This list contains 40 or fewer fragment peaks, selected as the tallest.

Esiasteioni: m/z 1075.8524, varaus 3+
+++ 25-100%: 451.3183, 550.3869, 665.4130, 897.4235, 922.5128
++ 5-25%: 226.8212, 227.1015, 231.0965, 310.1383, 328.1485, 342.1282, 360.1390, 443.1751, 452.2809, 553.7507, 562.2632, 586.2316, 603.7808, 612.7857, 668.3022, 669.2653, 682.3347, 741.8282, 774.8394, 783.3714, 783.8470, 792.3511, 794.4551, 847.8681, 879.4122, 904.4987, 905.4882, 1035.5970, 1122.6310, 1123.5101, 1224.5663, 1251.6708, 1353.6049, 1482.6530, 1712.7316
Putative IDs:
1) [+304.2071]-FDDTNPETEETEYVESIQEDVK[+304.2071] (0.99)
Modifications: a TMTpro tag on the N-terminus and a TMTpro tag on K22; Chemical formula: C127[13C]14H215N27[15N]4O54; Error: -0.9 ppm; Explained intensity: 79%; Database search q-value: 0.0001
Peak assignments:
- 227.1015: int. PE
- 231.0965: int. ET
- 310.1383: int. PET-H2O
- 328.1485: int. PET
- 342.1282: int. ETE-H2O
- 360.1390: int. ETE
- 451.3183: y(1)
- 452.2809: b(1)
- 550.3869: y(2)
- 586.2316: int. PETEE
- 665.4130: y(3)
- 682.3347: b(3)
- 794.4551: y(4)
- 879.4122: b(5)-H2O
- 897.4235: b(5)
- 904.4987: y(5)-H2O
- 905.4882: y(5)-NH3
- 922.5128: y(5)
- 1035.5970: y(6)
- 1122.6310: y(7)
- 1123.5101: b(7)
- 1224.5663: b(8)
- 1251.6708: y(8)
- 1353.6049: b(9)
- 1482.6530: b(10)
- 1712.7316: b(12)

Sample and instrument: The biological material was derived from Bdellovibrio bacteriovorus HD100. Enzyme: trypsin. The data come from Orbitrap Fusion Lumos.